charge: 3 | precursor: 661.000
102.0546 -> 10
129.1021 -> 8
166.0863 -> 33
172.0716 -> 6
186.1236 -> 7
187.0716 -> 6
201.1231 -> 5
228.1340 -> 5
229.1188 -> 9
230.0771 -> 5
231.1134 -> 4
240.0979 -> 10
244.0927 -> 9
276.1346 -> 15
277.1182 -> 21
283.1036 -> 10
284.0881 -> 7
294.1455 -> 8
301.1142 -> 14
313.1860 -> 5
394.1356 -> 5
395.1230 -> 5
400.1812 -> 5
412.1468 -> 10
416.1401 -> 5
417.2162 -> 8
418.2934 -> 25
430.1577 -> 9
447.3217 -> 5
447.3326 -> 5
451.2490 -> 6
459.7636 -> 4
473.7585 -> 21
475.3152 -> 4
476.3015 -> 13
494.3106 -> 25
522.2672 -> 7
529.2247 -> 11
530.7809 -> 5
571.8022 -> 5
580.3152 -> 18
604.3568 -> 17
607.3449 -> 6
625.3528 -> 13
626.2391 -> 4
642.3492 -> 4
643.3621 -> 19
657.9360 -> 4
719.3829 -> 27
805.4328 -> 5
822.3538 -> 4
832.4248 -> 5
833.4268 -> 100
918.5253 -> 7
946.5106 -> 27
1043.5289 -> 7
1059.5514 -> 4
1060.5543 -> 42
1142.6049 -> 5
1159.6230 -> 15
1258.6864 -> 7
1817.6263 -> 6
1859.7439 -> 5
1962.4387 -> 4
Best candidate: unknown

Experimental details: Organism of origin: Phaeodactylum tricornutum. Sample conditions: material: cells; fraction: fraction 4. Spectra from LTQ Orbitrap Velos.